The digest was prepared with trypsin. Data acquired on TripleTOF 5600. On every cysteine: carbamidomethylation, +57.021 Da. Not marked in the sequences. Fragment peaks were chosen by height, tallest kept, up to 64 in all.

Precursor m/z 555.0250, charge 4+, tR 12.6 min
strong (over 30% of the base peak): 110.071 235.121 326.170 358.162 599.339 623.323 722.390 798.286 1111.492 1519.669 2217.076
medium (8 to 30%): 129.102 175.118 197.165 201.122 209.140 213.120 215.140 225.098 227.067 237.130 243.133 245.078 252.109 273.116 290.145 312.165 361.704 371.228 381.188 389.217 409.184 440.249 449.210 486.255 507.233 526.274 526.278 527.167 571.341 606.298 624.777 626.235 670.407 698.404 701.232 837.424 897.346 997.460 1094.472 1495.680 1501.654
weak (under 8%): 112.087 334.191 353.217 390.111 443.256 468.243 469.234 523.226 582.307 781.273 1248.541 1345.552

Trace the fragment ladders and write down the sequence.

Neutral mass 2216.071 Da (precursor m/z 555.0250, 4+).

From a start of water plus a proton (19.018), the y ions read from the C-terminal end:
y1 175.118: +156.100 = R
y2 290.145: +115.027 = D
y3 389.217: +99.072 = V
y4 526.274: +137.057 = H
y5 623.323: +97.049 = P
y6 722.390: +99.067 = V
y7 837.424: +115.034 = D
y8 997.460: +160.036 = C(+57.02)
y9 1111.492: +114.032 = N
y10 1248.541: +137.049 = H
y 1519.669: +271.128 = tentatively D + R, order unknown
Subtract the last y ion from the whole peptide (MH+): 697.41 = a stretch of undetermined residues

b ladder, starting at 1.007 for a proton, read from the N-terminus:
b 371.228: +370.221 = a stretch of undetermined residues
b 486.255: +115.027 = D
b 599.339: +113.084 = L/I
b 698.404: +99.065 = V
b 1495.680: +797.276 = a stretch of undetermined residues

Result: <370.221>DLV<271.128>HNCDVPHVDR, incomplete where a mass is shown. Leu and Ile weigh the same, so both are written L.

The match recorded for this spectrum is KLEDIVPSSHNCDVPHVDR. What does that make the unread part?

The gap of 370.221 is KLE, calculated 370.222.
The gap of 271.128 is PSS, calculated 271.117.
The peptide's calculated mass is 2216.064 Da.

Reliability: near certain, 99%
Annotation: immonium H (110.071), immonium R-NH3 (112.087), y1 (175.118), int(LE-CO) (215.140), int(SH) (225.098), int(ED-H2O) (227.067), b4-NH3(2+) (235.121), int(LE) (243.133), int(ED) (245.078), int(HN) (252.109), y2-NH3 (273.116), y2 (290.145), y5(2+) (312.165), b3-H2O (353.217), int(LED) (358.162), y6(2+) (361.704), b3 (371.228), y3 (389.217), int(PSSH) (409.184), int(DVPH) (449.210), b4-H2O (468.243), b4-NH3 (469.234), b4 (486.255), y13(3+) (507.233), int(PSSHN) (523.226), y4 (526.274), int(HNCD) (527.167), a5 (571.341), b5-NH3 (582.307), b5 (599.339), y5-NH3 (606.298), y5 (623.323), y10(2+) (624.777), a6 (670.407), b6 (698.404), y6 (722.390), y7 (837.424), y8 (997.460), y9-NH3 (1094.472), y9 (1111.492), y10 (1248.541), b13 (1495.680), y13-H2O (1501.654), y13 (1519.669), p (2217.076)